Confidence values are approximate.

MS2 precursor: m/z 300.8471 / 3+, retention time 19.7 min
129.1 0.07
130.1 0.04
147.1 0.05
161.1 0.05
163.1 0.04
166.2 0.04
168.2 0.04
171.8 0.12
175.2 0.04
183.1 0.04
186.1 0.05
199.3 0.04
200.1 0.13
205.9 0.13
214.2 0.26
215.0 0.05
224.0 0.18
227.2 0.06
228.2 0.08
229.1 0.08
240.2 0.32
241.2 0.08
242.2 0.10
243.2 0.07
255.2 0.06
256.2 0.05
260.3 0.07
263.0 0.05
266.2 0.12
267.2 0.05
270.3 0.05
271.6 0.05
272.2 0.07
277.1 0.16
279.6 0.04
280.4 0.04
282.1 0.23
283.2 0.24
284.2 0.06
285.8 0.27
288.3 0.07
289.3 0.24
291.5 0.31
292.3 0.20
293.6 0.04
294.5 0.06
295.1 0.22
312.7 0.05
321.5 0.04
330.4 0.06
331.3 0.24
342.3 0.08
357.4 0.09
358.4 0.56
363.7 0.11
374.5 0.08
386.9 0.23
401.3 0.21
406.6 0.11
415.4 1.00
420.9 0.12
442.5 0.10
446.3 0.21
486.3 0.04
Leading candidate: ANRLDAIK 0.99
Chemical formula: C38H69N13O12; Precursor error: +0.7 ppm; Matched intensity: 37%; Cleavages seen: 7 of 7; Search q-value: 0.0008; From protein: Arginine repressor (argR, Q8A1A4); Location: 5-12; Neutral mass: 899.519 Da
Ions assigned:
147.1 y(1)
260.3 y(2)
331.3 y(3)
446.3 y(4)
358.4 y(6)^2+
415.4 y(7)^2+
186.1 b(2)
342.3 b(3)
171.8 b(3)^2+
228.2 b(4)^2+
285.8 b(5)^2+
242.2 y(2)-H2O
295.1 prec-H2O^3+

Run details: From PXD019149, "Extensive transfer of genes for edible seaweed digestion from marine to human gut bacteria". Sample source (organism): Bacteroides thetaiotaomicron. Enzymatic digestion was performed using trypsin. Instrument: LTQ Orbitrap Classic; fragmentation: CID. Fragment masses are of low resolution, good to about 0.5 m/z.